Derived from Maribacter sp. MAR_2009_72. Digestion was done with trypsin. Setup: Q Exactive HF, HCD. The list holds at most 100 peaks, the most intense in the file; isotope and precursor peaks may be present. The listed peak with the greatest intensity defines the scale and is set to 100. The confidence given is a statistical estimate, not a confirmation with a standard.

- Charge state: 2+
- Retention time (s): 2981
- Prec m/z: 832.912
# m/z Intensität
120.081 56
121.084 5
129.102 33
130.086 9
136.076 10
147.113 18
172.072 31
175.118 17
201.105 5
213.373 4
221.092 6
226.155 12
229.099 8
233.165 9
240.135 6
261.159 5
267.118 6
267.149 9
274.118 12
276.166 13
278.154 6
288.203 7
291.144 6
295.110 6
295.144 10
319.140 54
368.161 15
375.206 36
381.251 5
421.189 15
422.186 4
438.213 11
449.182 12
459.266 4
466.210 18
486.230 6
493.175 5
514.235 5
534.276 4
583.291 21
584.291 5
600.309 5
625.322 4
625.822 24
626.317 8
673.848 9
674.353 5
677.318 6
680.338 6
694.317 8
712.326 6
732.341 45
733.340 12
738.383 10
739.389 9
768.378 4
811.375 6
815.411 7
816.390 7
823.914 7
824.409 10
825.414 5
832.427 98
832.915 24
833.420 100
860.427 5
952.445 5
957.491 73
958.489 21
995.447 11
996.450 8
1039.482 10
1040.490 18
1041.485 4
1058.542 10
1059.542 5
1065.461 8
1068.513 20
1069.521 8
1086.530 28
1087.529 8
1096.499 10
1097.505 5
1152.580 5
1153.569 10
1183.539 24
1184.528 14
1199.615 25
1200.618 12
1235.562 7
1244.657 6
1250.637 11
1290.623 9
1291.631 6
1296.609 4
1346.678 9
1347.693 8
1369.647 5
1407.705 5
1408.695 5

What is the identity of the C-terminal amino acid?
Lysine [K].

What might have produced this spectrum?
GNFFIEPKPMEPMK [99%]

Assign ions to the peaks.
y8 at 957.491, imm. F at 120.081, b3 at 319.140, y6 at 732.341, y3 at 375.206, y1-H2O at 129.102, b2 at 172.072, y9 at 1086.530, y10 at 1199.615, prec++ at 832.915, internal PKPME at 583.291, y8 isotope at 958.489, y9-H2O at 1068.513, y1 at 147.113, b4 at 466.210, internal PK at 226.155, y10 isotope at 1200.618, y6 isotope at 733.340, b4-NH3 at 449.182, a4 at 438.213, prec-NH3++ at 824.409, internal FF at 295.144, y12-H2O++ at 738.383, y11 at 1346.678, y1-NH3 at 130.086, internal FF-CO at 267.149, b11 at 1290.623, y11++ at 673.848, internal FI-CO at 233.165, y11 isotope at 1347.693, y9 isotope at 1087.529, y9-H2O isotope at 1069.521, internal PM at 229.099, prec-H2O++ at 823.914, a3 at 291.144, y2 at 278.154, b11 isotope at 1291.631, y11++ isotope at 674.353, internal FI at 261.159, b12-H2O at 1369.647, internal PKPME isotope at 584.291, internal PM-CO at 201.105, y7 at 860.427, imm. F isotope at 121.084, y10++ at 600.309
Probable second peptide in the scan: YGFISTGNFNESTAR (2+, m/z 832.39): y1 at 175.118, b2 at 221.092, b3 at 368.161, y6 at 677.318, y10 at 1096.499, y11 at 1183.539